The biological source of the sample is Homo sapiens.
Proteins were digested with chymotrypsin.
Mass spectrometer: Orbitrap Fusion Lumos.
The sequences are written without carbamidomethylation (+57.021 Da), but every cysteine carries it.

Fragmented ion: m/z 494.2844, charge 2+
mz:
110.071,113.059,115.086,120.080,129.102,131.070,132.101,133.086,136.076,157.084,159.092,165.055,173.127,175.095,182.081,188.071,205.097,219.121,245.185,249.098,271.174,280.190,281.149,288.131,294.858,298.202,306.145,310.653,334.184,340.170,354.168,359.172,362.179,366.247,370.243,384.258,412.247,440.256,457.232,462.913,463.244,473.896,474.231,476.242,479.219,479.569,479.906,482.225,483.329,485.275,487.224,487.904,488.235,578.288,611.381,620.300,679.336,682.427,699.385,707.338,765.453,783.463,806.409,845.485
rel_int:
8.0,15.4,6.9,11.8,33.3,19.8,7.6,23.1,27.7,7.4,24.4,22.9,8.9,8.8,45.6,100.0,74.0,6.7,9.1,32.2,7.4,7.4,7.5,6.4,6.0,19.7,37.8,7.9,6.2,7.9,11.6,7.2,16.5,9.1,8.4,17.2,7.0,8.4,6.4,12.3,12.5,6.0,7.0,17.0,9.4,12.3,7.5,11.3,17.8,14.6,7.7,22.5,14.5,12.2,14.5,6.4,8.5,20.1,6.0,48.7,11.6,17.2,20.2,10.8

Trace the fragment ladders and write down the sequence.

For precursor m/z 494.2844 and charge 2+: neutral mass 986.554 Da.

y series, C-terminal end first, starting from the mass of water plus a proton (19.018):
y1 205.097: +186.079 = W
y2 306.145: +101.048 = T
y(n) 845.485: +539.340 = a gap, left open
The gap from the last y ion to the whole peptide (MH+) is 142.08, which corresponds to a mass that would fit A + A

b ladder, read from the N-terminal end, beginning with a proton (1.007):
b(n) 271.174: +270.167 = a gap, left open
b(n) 384.258: +113.084 = L/I
b(n) 483.329: +99.071 = V
b(n) 611.381: +128.052 = Q
b(n) 682.427: +71.046 = A
b(n) 783.463: +101.036 = T
(MH+ - H2O) less the final b ion: 186.09 = W

From b 271.174, y 845.485 and the neutral mass: 128.09 = K

These singly charged ions give only part of the sequence: <142.08>KLVQATW. Mass does not tell L from I, so L stands for either.

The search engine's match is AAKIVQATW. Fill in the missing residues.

Gap 142.08 -> AA (142.074)
Calculated mass 986.555 Da; observed 986.554 Da.

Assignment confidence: very high
Peak identities: a2 at 115.086, immonium W at 159.092, y1 at 205.097, b3 at 271.174, y2-H2O at 288.131, y2 at 306.145, y3-H2O at 359.172, b4-H2O at 366.247, b4 at 384.258, b5 at 483.329, precursor-H2O 2+ at 485.275, y4-H2O at 487.224, b6 at 611.381, b7 at 682.427, y6-H2O at 699.385, b8-H2O at 765.453, b8 at 783.463, y7 at 845.485